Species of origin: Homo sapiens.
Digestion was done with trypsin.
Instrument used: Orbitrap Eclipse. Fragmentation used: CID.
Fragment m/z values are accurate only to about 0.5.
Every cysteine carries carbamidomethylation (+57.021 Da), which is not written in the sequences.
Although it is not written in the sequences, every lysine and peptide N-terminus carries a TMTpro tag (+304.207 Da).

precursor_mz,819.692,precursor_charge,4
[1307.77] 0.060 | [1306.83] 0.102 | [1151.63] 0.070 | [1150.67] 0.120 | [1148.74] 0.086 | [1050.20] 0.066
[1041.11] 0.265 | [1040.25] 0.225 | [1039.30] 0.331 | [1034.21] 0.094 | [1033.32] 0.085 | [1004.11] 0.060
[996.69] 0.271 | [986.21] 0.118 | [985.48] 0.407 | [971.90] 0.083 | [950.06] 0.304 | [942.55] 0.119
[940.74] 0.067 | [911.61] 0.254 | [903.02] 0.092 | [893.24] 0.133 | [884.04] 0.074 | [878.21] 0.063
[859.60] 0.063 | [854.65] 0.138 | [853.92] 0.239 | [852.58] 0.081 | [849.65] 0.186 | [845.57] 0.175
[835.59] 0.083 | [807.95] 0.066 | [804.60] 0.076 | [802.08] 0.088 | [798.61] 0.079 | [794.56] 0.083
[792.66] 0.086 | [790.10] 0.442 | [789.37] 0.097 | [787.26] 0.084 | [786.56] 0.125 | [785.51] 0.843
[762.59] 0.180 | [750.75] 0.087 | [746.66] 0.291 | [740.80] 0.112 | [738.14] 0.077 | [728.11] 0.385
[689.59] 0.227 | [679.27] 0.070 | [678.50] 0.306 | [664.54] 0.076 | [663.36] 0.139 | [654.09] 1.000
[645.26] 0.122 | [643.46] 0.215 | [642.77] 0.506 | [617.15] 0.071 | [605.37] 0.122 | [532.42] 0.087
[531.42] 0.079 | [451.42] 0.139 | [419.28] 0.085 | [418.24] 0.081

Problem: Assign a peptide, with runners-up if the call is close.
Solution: VRPFSMFDAVDQSNAPPSFGTLRK [high]

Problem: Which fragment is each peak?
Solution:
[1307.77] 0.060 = y9 M+1 | [1306.83] 0.102 = y9 | [1151.63] 0.070 = none | [1150.67] 0.120 = none | [1148.74] 0.086 = none | [1050.20] 0.066 = none
[1041.11] 0.265 = none | [1040.25] 0.225 = none | [1039.30] 0.331 = none | [1034.21] 0.094 = b16 2+ | [1033.32] 0.085 = none | [1004.11] 0.060 = none
[996.69] 0.271 = y16 2+ | [986.21] 0.118 = none | [985.48] 0.407 = b15 2+ | [971.90] 0.083 = none | [950.06] 0.304 = b14 2+ | [942.55] 0.119 = none
[940.74] 0.067 = none | [911.61] 0.254 = y14 2+ | [903.02] 0.092 = none | [893.24] 0.133 = b13 2+ | [884.04] 0.074 = b13-H2O 2+ | [878.21] 0.063 = none
[859.60] 0.063 = none | [854.65] 0.138 = none | [853.92] 0.239 = y13 2+ | [852.58] 0.081 = none | [849.65] 0.186 = b12 2+ | [845.57] 0.175 = none
[835.59] 0.083 = none | [807.95] 0.066 = none | [804.60] 0.076 = none | [802.08] 0.088 = none | [798.61] 0.079 = none | [794.56] 0.083 = none
[792.66] 0.086 = none | [790.10] 0.442 = y12 2+ | [789.37] 0.097 = none | [787.26] 0.084 = none | [786.56] 0.125 = none | [785.51] 0.843 = b11 2+
[762.59] 0.180 = none | [750.75] 0.087 = none | [746.66] 0.291 = none | [740.80] 0.112 = none | [738.14] 0.077 = none | [728.11] 0.385 = b10 2+
[689.59] 0.227 = y10 2+ | [679.27] 0.070 = none | [678.50] 0.306 = b9 2+ | [664.54] 0.076 = none | [663.36] 0.139 = none | [654.09] 1.000 = y9 2+
[645.26] 0.122 = none | [643.46] 0.215 = none | [642.77] 0.506 = b8 2+ | [617.15] 0.071 = none | [605.37] 0.122 = y8 2+ | [532.42] 0.087 = a2
[531.42] 0.079 = none | [451.42] 0.139 = y1 | [419.28] 0.085 = none | [418.24] 0.081 = none